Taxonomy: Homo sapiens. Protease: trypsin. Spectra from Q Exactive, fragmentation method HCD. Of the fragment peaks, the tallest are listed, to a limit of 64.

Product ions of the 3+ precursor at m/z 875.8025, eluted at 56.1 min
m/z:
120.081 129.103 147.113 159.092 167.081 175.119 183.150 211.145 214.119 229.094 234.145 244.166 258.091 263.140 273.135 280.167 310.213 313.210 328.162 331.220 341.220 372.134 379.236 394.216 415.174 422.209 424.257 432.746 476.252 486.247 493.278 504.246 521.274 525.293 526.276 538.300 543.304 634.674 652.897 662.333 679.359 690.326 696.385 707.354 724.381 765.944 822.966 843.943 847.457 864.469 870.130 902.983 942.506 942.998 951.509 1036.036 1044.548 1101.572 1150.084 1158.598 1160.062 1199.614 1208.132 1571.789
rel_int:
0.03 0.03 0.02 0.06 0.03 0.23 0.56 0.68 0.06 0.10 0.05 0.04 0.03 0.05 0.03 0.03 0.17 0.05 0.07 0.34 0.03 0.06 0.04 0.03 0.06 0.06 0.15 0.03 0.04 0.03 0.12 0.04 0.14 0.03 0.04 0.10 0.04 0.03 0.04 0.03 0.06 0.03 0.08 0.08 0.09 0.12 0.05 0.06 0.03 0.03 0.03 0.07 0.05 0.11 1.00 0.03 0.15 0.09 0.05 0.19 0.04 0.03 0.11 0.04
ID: PLVNNWPC(cam)NPELTLIAHLPDRR, probability 0.99
Modifications: carbamidomethylation on C8 | Chemical formula: C117H185N35O32S | Calculated monoisotopic mass: 2624.3646 Da | Precursor mass error: +8.0 ppm | Matched intensity: 84% | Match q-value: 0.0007 | Protein: Phosphoenolpyruvate carboxykinase, cytosolic [GTP] (PCK1, P35558) | Location: 205-226 | Species: Homo sapiens | Precursor neutral mass: 2624.386 Da
Ions assigned: 159.092 (Imm-W) | 175.119 (y(1)) | 183.150 (a(2)) | 211.145 (b(2)) | 214.119 (int(VN)) | 229.094 (int(NN)) | 258.091 (int(PC(cam))) | 310.213 (b(3)) | 313.210 (y(2)-H2O) | 328.162 (int(VNN)) | 331.220 (y(2)) | 372.134 (int(PC(cam)N)) | 415.174 (int(NNW)) | 424.257 (b(4)) | 432.746 (y(7)²⁺) | 521.274 (b(5)-NH3) | 525.293 (y(4)-H2O) | 526.276 (y(4)-NH3) | 538.300 (b(5)) | 543.304 (y(4)) | 652.897 (y(11)²⁺) | 696.385 (a(6)) | 707.354 (b(6)-NH3) | 724.381 (b(6)) | 765.944 (y(13)²⁺) | 822.966 (y(14)²⁺) | 847.457 (y(7)-NH3) | 870.130 (prec-NH3³⁺) | 902.983 (y(15)²⁺) | 942.506 (y(16)-H2O²⁺) | 942.998 (y(16)-NH3²⁺) | 951.509 (y(16)²⁺) | 1036.036 (y(17)-NH3²⁺) | 1044.548 (y(17)²⁺) | 1101.572 (y(18)²⁺) | 1150.084 (y(19)-NH3²⁺) | 1158.598 (y(19)²⁺) | 1199.614 (y(20)-NH3²⁺) | 1208.132 (y(20)²⁺)